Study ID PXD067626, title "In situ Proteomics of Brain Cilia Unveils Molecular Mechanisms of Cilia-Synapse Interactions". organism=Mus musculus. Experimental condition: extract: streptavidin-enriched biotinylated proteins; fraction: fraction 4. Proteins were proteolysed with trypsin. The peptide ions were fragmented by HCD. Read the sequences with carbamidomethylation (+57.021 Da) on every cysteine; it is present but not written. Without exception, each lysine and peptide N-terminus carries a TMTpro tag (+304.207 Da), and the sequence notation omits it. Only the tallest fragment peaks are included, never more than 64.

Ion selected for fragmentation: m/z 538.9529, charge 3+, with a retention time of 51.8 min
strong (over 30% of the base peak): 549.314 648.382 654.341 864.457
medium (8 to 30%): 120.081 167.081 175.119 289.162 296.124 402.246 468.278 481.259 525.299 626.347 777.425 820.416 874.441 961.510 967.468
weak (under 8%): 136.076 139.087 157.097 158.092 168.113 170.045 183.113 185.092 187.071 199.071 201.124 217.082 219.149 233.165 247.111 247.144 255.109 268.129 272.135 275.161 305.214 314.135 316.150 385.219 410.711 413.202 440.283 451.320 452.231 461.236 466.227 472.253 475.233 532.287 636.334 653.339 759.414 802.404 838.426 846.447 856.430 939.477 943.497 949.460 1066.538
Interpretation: YGEPSEVFINR (very high)
Elemental formula: C67[13C]7H112N16[15N]2O22 | Monoisotopic mass: 1613.8374 Da | Precursor error: -0.3 ppm | Matched intensity: 92% | Cleavages seen: 10 of 10 | Observed mass: 1613.837 Da
Matched peaks:
ion	m/z
imm(F)	120.081
imm(Y)	136.076
int PS-CO	157.097
y1-NH3	158.092
int PS-H2O	167.081
y1	175.119
int PS	185.092
int GE	187.071
int SE-H2O	199.071
int SE	217.082
int VF-CO	219.149
int VF	247.144
y2-NH3	272.135
y4(2+)	275.161
y2	289.162
int EPS-H2O	296.124
intact tag	305.214
int EPS	314.135
int SEV	316.150
y3-NH3	385.219
y3	402.246
int PSEV	413.202
a1	440.283
b1	468.278
y8-H2O(2+)	472.253
y8(2+)	481.259
b2	525.299
y4-NH3	532.287
y4	549.314
a3	626.347
b3-H2O	636.334
y5	648.382
b3	654.341
y6-H2O	759.414
y6	777.425
b5-H2O	820.416
b5	838.426
y7-H2O	846.447
y7	864.457
a6	939.477
y8-H2O	943.497
b6-H2O	949.460
y8	961.510
b6	967.468
b7	1066.538